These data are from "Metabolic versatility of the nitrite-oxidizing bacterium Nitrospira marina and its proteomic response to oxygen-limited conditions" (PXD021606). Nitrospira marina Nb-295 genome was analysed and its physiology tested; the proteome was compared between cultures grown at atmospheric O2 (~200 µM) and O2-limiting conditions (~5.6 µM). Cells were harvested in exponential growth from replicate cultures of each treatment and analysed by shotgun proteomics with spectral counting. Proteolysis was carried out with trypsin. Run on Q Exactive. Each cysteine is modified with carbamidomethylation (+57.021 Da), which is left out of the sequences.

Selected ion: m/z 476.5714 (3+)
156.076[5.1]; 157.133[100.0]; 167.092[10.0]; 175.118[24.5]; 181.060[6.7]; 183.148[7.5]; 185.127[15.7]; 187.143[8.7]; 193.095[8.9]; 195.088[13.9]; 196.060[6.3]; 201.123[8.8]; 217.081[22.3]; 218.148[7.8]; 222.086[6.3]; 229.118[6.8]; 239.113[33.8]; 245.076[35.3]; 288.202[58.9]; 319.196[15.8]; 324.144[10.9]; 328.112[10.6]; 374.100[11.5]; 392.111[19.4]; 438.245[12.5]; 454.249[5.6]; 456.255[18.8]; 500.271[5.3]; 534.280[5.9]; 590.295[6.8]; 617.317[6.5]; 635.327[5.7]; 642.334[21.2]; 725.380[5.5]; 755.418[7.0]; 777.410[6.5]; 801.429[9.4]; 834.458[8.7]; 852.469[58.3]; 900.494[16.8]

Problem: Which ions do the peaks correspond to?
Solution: 218.148 = y2 +AK; 319.196 = y3 +T; 456.255 = y4 +H; 642.334 = y5 +W; 755.418 = y6 +L; 852.469 = y7 +P; 185.127 = b2 +AI; 201.123 = y2-NH3; 438.245 = y4-H2O; 834.458 = y7-H2O; 157.133 = a2; 217.081 = DE-CO internal; 229.118 = ID internal; 239.113 = HT internal; 245.076 = DE internal; 324.144 = WH internal; 374.100 = DEM[Oxidation]-H2O internal; 392.111 = DEM[Oxidation] internal; 534.280 = PLWH internal; 635.327 = PLWHT internal

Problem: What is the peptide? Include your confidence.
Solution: AIDEM[Oxidation]PLWHTAK [very strong, 99%]

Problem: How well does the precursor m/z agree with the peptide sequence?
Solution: theoretical_mz=476.5711; error=+0.6 ppm.